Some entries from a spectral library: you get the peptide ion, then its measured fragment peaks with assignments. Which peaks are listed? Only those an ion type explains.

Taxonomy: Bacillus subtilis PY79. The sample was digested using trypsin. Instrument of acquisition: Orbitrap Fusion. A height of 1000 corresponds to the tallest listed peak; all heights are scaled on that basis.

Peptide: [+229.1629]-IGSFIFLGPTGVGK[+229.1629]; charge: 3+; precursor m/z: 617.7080
120.081, 344 <immonium F> | 230.171, 418 <whole tag> | 376.278, 195 <y1> | 433.299, 931 <y2> | 487.310, 205 <b3>
532.368, 230 <y3> | 589.390, 588 <y4> | 606.384, 196 <a4> | 634.379, 842 <b4> | 690.438, 291 <y5>
719.469, 194 <a5> | 747.464, 1000 <b5> | 787.491, 370 <y6> | 844.513, 248 <y7> | 866.537, 212 <a6>
894.533, 865 <b6> | 1007.617, 155 <b7> | 1064.638, 208 <b8>
Confidence: confident, 99%

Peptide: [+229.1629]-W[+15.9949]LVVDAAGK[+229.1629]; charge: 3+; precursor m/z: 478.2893
230.171, 1000 <whole tag> | 376.277, 278 <y1> | 432.246, 187 <b1> | 433.299, 397 <y2> | 504.336, 157 <y3>
517.335, 38 <a2> | 545.331, 391 <b2> | 575.373, 57 <y4> | 644.400, 315 <b3> | 690.401, 53 <y5>
858.495, 250 <b5>
Confidence: fairly confident, 90%

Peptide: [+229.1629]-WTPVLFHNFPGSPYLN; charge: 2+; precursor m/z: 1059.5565
110.072, 416 <immonium H> | 120.081, 158 <immonium F> | 136.076, 94 <immonium Y> | 230.171, 560 <whole tag> | 233.129, 303 <int. PY-28>
242.115, 118 <int. PGS> | 246.146, 60 <y2> | 252.110, 167 <int. HN> | 261.124, 280 <int. PY> | 285.136, 64 <int. FH>
374.210, 102 <int. PYL> | 388.257, 124 <a1> | 399.179, 120 <int. FHN> | 416.252, 336 <b1> | 489.239, 55 <y4-17>
489.305, 101 <a2> | 506.264, 85 <y4> | 517.300, 542 <b2> | 685.429, 172 <a4> | 686.380, 90 <b9^2>
708.389, 64 <int. PVLFHN> | 713.423, 663 <b4> | 798.513, 141 <a5> | 826.509, 1000 <b5> | 945.584, 161 <a6>
973.579, 925 <b6> | 1082.644, 61 <a7> | 1110.641, 108 <b7> | 1224.682, 589 <b8>
Confidence: confident, 99%

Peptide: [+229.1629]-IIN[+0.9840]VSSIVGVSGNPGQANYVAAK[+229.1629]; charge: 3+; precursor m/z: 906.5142
136.076, 106 <immonium Y> | 230.171, 1000 <whole tag> | 283.141, 370 <int. PGQ> | 315.261, 173 <a1> | 343.255, 277 <b1>
354.178, 144 <int. PGQA> | 376.277, 720 <y1> | 447.314, 528 <y2> | 456.340, 189 <b2> | 518.352, 981 <y3>
571.368, 730 <b3> | 617.421, 737 <y4> | 670.436, 397 <b4> | 739.455, 125 <b5-18> | 757.468, 330 <b5>
780.485, 365 <y5> | 826.490, 927 <b6-18> | 844.501, 916 <b6> | 894.527, 389 <y6> | 939.575, 520 <b7-18>
957.585, 475 <b7> | 965.564, 405 <y7> | 1056.654, 553 <b8> | 1113.677, 584 <b9> | 1212.740, 148 <b10>
1247.698, 399 <y10> | 1607.896, 285 <b15-17>
Confidence: confident, 99%

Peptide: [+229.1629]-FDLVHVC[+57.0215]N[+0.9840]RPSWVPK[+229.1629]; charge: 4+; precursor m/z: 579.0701
110.071, 942 <immonium H> | 120.081, 230 <immonium F> | 159.092, 181 <immonium W> | 230.171, 722 <whole tag> | 376.277, 643 <y1>
473.330, 912 <y2> | 492.267, 792 <b2> | 572.399, 183 <y3> | 605.352, 892 <b3> | 704.421, 1000 <b4>
940.541, 157 <b6> | 1098.666, 897 <y7> | 1215.602, 186 <b8> | 1373.724, 833 <y9> | 1472.793, 868 <y10>
1609.853, 568 <y11>
Confidence: confident, 98%